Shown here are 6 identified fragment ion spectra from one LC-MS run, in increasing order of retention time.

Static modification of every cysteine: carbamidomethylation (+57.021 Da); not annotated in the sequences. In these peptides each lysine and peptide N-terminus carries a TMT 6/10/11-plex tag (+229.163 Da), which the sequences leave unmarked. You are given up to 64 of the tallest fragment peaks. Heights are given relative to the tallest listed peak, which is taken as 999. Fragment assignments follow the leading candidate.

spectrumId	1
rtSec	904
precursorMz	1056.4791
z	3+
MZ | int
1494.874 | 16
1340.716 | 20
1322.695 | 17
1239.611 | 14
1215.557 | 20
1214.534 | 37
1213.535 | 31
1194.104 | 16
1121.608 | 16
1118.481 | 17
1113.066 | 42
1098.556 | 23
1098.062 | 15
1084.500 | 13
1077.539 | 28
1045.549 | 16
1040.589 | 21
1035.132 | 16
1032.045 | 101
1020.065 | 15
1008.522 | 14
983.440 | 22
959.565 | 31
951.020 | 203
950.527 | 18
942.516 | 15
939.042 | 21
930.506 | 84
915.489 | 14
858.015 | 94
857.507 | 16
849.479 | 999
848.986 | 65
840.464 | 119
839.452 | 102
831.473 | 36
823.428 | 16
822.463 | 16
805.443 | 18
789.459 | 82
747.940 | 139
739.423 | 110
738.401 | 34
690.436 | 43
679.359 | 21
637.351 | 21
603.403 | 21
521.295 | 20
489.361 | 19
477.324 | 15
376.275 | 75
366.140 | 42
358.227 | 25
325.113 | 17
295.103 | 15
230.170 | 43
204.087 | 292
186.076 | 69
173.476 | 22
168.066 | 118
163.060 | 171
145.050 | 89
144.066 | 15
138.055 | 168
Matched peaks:
m/z 376.275: y1 +K
m/z 477.324: y2 +T
m/z 637.351: y3 +C
m/z 738.401: y4 +T
m/z 839.452: y5 +T
m/z 1098.556: y7 +CV
m/z 679.359: b4
m/z 823.428: b6 +SG
m/z 983.440: b7 +C
m/z 1084.500: b8 +T
m/z 1213.535: b9 +E
m/z 230.170: tag ion
m/z 1214.534: b9 M+1
Likeliest peptide: YTGQSGCTEFEETGSGM[Oxidation]CVTTCTK with an M+2 precursor
Match probability: 0.90
Bonds covered: 11 of 23
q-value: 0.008
Order taken from the database: Y1-Q4, S5-G6, F10-M17, C18-V19

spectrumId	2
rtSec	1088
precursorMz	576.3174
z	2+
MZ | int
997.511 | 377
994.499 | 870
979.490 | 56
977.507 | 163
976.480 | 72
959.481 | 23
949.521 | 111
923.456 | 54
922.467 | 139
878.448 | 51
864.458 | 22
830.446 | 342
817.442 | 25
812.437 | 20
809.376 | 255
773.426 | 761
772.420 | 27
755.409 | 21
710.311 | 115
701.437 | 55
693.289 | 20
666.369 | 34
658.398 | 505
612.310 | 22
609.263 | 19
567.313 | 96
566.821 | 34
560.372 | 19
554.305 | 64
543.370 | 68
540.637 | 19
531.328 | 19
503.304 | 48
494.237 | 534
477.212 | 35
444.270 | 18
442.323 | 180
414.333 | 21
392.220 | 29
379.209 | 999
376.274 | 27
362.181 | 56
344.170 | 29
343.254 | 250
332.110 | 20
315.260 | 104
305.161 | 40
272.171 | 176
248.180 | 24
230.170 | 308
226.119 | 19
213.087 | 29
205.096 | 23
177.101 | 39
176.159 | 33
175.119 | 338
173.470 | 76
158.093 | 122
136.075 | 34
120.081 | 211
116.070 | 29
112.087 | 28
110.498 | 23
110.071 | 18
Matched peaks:
m/z 175.119: y1 +R
m/z 379.209: y3 +GF
m/z 494.237: y4 +D
m/z 609.263: y5 +D
m/z 710.311: y6 +T
m/z 809.376: y7 +V
m/z 343.254: b1 +L
m/z 442.323: b2 +V
m/z 543.370: b3 +T
m/z 658.398: b4 +D
m/z 773.426: b5 +D
m/z 830.446: b6 +G
m/z 977.507: b7 +F
m/z 158.093: y1-NH3
m/z 305.161: y2-NH3
m/z 362.181: y3-NH3
m/z 477.212: y4-NH3
m/z 693.289: y6-NH3
m/z 755.409: b5-H2O
m/z 812.437: b6-H2O
m/z 315.260: a1
m/z 949.521: a7
m/z 567.313: p-H2O++
m/z 177.101: internal GF-CO
m/z 205.096: internal GF
m/z 332.110: internal TDD
m/z 112.087: immonium R-NH3
m/z 120.081: immonium F
m/z 230.170: tag ion
Likeliest peptide: LVTDDGFR
Match probability: 0.99
Precursor error: +1.5 ppm
Bonds covered: 7 of 7
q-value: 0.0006
Order taken from the database: none

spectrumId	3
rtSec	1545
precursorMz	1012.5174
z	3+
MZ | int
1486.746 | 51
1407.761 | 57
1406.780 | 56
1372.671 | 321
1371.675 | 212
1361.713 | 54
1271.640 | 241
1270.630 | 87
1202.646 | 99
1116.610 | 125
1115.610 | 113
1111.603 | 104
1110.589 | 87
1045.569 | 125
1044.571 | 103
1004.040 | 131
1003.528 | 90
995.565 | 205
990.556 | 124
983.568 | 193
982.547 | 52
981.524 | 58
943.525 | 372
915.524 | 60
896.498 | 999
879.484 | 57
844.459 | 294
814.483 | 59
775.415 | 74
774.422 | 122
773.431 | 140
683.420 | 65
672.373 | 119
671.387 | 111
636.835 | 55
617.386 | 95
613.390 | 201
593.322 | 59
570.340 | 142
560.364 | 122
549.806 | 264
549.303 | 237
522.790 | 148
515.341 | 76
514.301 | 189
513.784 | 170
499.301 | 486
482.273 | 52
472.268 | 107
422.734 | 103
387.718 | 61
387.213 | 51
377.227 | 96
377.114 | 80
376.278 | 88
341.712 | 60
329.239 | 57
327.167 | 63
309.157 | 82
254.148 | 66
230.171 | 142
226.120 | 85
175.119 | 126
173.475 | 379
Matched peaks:
m/z 175.119: y1 +R
m/z 499.301: y5
m/z 570.340: y6 +A
m/z 671.387: y7 +T
m/z 896.498: y9 +PQ
m/z 995.565: y10 +V
m/z 1110.589: y11 +D
m/z 1270.630: y12 +C
m/z 1371.675: y13 +T
m/z 329.239: b1 +V
m/z 613.390: b5
m/z 773.431: b6 +C
m/z 844.459: b7 +A
m/z 943.525: b8 +V
m/z 1044.571: b9 +T
m/z 1115.610: b10 +A
m/z 1202.646: b11 +S
m/z 482.273: y5-NH3
m/z 879.484: y9-NH3
m/z 226.120: internal PQ
m/z 309.157: internal PQT-H2O
m/z 327.167: internal PQT
m/z 377.114: internal TCD
m/z 230.171: tag ion
m/z 1045.569: b9 M+1
m/z 1116.610: b10 M+1
m/z 1271.640: y12 M+1
m/z 1372.671: y13 M+1
Likeliest peptide: VGGAVCAVTASSATSITCDVPQTAPAGVR with an M+3 precursor
Match probability: 0.99
Bonds covered: 17 of 28
Order taken from the database: G2-V5, S12-I16, P21-Q22, P25-V28

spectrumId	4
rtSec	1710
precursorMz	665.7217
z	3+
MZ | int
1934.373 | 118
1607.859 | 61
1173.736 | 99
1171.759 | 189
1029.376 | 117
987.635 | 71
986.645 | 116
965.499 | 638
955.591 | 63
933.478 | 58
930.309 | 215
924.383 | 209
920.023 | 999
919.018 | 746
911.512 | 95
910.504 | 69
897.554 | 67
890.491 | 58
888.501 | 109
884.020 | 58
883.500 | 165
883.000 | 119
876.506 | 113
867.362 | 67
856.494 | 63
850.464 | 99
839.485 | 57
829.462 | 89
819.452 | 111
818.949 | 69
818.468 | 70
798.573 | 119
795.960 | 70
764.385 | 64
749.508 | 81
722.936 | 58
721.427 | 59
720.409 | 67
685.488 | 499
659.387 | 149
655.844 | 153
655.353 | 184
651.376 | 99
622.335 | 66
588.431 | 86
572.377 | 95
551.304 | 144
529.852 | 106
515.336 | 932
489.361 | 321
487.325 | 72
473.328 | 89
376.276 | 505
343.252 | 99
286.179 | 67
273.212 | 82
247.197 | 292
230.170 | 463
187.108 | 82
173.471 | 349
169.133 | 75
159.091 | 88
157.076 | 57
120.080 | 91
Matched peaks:
m/z 376.276: y1 +K
m/z 489.361: y2 +L
m/z 588.431: y3 +V
m/z 685.488: y4 +P
m/z 515.336: y7++ +STR
m/z 795.960: y11++
m/z 839.485: y12++ +S
m/z 551.304: b3 +SSF
m/z 850.464: b5 +LW
m/z 965.499: b6 +D
m/z 655.353: b9++ +STR
m/z 659.387: p-H2O+++
m/z 120.080: immonium F
m/z 159.091: immonium W
m/z 230.170: tag ion
Likeliest peptide: SSFLWDSTRPVLK with an M+1 precursor
Match probability: 0.99
Bonds covered: 9 of 12
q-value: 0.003
Order taken from the database: L4-W5, S7-R9

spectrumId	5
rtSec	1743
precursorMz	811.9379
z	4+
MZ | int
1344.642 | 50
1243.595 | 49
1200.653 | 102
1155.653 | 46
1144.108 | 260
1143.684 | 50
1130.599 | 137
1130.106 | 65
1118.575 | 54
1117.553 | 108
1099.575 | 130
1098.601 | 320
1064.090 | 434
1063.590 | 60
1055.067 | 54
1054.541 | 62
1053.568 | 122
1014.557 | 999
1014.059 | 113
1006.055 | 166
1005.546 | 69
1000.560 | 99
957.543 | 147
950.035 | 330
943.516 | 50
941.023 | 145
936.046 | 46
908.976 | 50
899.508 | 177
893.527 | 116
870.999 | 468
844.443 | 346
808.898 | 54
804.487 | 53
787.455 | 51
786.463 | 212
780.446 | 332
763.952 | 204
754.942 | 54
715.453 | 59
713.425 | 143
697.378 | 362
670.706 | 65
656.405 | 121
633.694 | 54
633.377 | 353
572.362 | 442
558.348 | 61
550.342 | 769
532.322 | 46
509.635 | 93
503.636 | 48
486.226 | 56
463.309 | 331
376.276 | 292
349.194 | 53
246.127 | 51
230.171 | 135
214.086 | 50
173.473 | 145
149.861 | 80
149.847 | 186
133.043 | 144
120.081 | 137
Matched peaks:
m/z 376.276: y1 +K
m/z 463.309: y2 +S
m/z 550.342: y3 +S
m/z 697.378: y4 +M[Oxidation]
m/z 349.194: y4++
m/z 844.443: y5 +F
m/z 1117.553: y7 +CL
m/z 558.348: b3 +ITN
m/z 786.463: b5 +ID
m/z 572.362: b6++ +K
m/z 656.405: b8++ +PA
m/z 713.425: b9++ +N
m/z 763.952: b10++ +T
m/z 870.999: b12++ +VD
m/z 899.508: b13++ +G
m/z 950.035: b14++ +T
m/z 1014.557: b15++ +E
m/z 1064.090: b16++ +V
m/z 1144.108: b17++ +C
m/z 1200.653: b18++ +L
m/z 633.377: y4-CH4SO
m/z 780.446: y5-CH4SO
m/z 893.527: y6-CH4SO
m/z 1053.568: y7-CH4SO
m/z 754.942: b10-H2O++
m/z 804.487: b11-H2O++
m/z 941.023: b14-H2O++
m/z 1005.546: b15-H2O++
m/z 1006.055: b15-NH3++
m/z 120.081: immonium F
m/z 133.043: immonium C(cam)
m/z 230.171: tag ion
Likeliest peptide: ITNIDKPANTVDGTEVCLFM[Oxidation]SSK with an M+1 precursor
Match probability: 0.99
Bonds covered: 17 of 22
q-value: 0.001
Order taken from the database: I1-N3, I4-D5, P7-A8, V11-D12

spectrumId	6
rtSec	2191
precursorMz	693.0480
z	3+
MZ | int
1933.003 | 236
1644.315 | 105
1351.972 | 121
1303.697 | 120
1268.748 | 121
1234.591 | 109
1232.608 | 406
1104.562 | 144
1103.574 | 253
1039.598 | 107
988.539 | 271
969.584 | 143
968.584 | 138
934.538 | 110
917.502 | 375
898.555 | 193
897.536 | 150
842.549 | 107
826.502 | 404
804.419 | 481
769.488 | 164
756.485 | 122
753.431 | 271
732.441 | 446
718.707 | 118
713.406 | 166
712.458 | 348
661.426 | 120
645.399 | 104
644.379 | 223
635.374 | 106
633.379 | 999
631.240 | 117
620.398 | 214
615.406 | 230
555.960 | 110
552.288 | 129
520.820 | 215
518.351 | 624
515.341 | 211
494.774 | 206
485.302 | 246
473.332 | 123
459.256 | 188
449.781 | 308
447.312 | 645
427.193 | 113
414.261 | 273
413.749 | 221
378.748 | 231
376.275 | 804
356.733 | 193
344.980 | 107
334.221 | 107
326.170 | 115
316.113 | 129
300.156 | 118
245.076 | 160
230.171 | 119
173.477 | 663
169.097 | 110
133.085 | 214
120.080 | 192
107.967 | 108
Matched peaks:
m/z 376.275: y1 +K
m/z 447.312: y2 +A
m/z 518.351: y3 +A
m/z 633.379: y4 +N[Deamidated]
m/z 732.441: y5 +V
m/z 515.341: b3 +TIA
m/z 644.379: b4 +E
m/z 804.419: b5 +C
m/z 917.502: b6 +L
m/z 988.539: b7 +A
m/z 1103.574: b8 +D
m/z 1232.608: b9 +E
m/z 300.156: internal LAD
m/z 316.113: internal ADE
m/z 230.171: tag ion
Likeliest peptide: TIAECLADELVN[Deamidated]AAK
Match probability: 0.90
Precursor error: +2.1 ppm
Bonds covered: 12 of 14
Order taken from the database: T1-A3

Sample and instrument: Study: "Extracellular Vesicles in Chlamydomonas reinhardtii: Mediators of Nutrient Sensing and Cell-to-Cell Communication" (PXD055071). In terms of species, the sample is from Chlamydomonas reinhardtii. Proteins were cut into peptides with trypsin. Acquisition: HCD on Orbitrap Fusion.